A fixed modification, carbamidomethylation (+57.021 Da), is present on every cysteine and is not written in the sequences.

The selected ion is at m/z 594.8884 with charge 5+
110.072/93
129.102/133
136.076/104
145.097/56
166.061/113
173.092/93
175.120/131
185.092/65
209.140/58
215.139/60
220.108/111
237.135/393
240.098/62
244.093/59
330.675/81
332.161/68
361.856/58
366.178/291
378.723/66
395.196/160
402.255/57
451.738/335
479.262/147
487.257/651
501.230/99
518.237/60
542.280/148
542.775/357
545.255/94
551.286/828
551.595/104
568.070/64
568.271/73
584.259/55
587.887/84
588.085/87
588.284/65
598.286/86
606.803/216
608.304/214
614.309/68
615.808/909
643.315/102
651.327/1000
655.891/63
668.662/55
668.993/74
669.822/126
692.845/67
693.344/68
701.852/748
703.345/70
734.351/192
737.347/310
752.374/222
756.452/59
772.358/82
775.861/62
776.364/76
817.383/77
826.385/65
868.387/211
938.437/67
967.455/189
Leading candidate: VHELEEMVKDQETTAEQALEEEARR
Estimated probability: 0.99
Mods: none; Backbone bonds with an ion: 20 of 24; Neutral mass: 2969.406 Da
Interpreted peaks:
imm. H	110.072
int. TA-28	145.097
int. TA	173.092
y1	175.120
a2	209.140
b2	237.135
int. DQ	244.093
y5^2+	330.675
b3	366.178
y6^2+	395.196
y3	402.255
y7^2+	451.738
b4	479.262
y8^2+	487.257
int. KDQE	501.230
y9-18^2+	542.280
y9-17^2+	542.775
y9^2+	551.286
y10-18^2+	606.803
b5	608.304
y10^2+	615.808
y5-17	643.315
y11^2+	651.327
y17^3+	668.662
y17^3+ M+1	668.993
b11^2+	669.822
y12-18^2+	692.845
y12-17^2+	693.344
y12^2+	701.852
b6	737.347
y13^2+	752.374
y6-17	772.358
b13-18^2+	775.861
b13-18^2+ M+1	776.364
b14-18^2+	826.385
b7	868.387
y16^2+	938.437
b8	967.455

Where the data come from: Experimental condition: run type: standard. Fragmentation mode: HCD. These are synthetic peptides, not a digest.